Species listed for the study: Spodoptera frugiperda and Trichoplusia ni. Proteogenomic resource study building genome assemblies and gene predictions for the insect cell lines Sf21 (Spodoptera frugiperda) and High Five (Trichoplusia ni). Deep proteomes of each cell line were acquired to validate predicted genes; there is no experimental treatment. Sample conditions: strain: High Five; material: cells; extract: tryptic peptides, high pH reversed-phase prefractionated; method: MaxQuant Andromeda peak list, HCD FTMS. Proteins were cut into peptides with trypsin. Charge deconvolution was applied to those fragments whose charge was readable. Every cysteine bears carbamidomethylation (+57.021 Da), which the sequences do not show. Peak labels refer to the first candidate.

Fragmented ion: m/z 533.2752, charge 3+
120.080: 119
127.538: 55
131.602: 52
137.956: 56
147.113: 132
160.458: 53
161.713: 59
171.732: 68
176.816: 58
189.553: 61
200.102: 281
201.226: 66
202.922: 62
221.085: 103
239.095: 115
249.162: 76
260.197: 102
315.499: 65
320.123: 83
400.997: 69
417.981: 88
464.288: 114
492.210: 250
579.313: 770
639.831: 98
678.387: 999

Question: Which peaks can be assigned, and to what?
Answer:
- 147.113: y1 +K
- 260.197: y2 +L
- 464.288: y4 +GF
- 579.313: y5 +D
- 678.387: y6 +V
- 200.102: b2 +AQ
- 492.210: b4 +EY
- 320.123: int(DGF)
- 120.080: imm F

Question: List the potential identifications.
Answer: AQEYIDSLVDGFLK [confident, 99%]

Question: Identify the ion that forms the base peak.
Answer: For m/z 678.387, the assignment is y6: the last 6 residues (VDGFLK), charge 1+.

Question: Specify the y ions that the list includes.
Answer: y1, y2, y4, y5 and y6.